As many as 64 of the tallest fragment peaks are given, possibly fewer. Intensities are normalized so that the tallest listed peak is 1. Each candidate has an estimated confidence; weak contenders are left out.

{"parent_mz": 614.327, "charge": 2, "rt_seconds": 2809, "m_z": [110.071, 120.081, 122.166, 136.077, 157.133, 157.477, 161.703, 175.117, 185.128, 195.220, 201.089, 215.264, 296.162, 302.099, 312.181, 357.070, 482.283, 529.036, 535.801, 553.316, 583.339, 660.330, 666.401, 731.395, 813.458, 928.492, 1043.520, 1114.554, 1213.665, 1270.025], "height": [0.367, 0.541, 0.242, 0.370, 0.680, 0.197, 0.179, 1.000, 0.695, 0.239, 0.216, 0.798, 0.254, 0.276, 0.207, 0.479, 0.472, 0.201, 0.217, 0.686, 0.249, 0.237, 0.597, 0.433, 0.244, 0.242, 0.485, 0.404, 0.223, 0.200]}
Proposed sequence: IADDFLAGLHR (prob. 99%)
Mods: none
Chemical formula: C55H86N16O16
Intensity explained: 59%
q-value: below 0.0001
Measured neutral mass: 1226.639 Da
Order taken from the database: G8-L9
Fragment matches:
m/z 110.071: imm. H
m/z 120.081: imm. F
m/z 157.133: a_2
m/z 175.117: y_1
m/z 185.128: b_2
m/z 302.099: internal-ADD
m/z 312.181: y_2
m/z 482.283: y_4
m/z 553.316: y_5
m/z 666.401: y_6
m/z 813.458: y_7
m/z 928.492: y_8
m/z 1043.520: y_9
m/z 1114.554: y_10

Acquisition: Sample organism: Mycobacterium tuberculosis. Protease used: trypsin. The measurements were made on Q Exactive.